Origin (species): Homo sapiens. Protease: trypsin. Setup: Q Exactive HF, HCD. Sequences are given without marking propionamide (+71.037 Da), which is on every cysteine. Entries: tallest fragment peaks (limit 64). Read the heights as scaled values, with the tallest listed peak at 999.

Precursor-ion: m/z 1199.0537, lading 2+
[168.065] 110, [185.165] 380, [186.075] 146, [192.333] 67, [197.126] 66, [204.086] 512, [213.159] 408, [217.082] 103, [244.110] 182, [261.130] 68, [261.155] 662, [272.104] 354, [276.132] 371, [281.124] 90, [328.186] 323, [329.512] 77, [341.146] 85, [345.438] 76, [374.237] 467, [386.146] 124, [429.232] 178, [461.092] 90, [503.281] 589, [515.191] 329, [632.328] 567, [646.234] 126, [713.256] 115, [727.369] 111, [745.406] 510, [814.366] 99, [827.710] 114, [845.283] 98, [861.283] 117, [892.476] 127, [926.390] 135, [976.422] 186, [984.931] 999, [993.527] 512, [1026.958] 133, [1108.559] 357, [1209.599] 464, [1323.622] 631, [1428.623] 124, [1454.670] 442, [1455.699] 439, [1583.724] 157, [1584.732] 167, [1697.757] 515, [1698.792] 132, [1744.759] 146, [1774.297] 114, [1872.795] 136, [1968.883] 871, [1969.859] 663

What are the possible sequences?
IVDTPCNEMNTDTFLEEINK
Conf.: 99%
Next best: none

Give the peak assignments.
y16++	984.931
y16+	1968.883
y2+	261.155
y11+	1323.622
y4+	503.281
y5+	632.328
y14+	1697.757
y8+	993.527
y6+	745.406
y3+	374.237
y10+	1209.599
y12+	1454.670
b2+	213.159
a2+	185.165
y9+	1108.559
int. PC	272.104
int. PCNE	515.191
b3+	328.186
y16-NH3++	976.422
int. PC-CO	244.110
b4+	429.232
y13+ isotope	1584.732
y13+	1583.724
b8-NH3+	926.390
y17-NH3++	1026.958
y7+	892.476
int. PCNEM	646.234
int. PCN	386.146
int. DT	217.082
b7+	814.366

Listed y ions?
y2, y3, y4, y5, y6, y7, y8, y9, y10, y11, y12, y13, y14 and y16.

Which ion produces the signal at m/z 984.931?
m/z 984.931 represents y16++, namely the last 16 residues (PCNEMNTDTFLEEINK), charge 2+.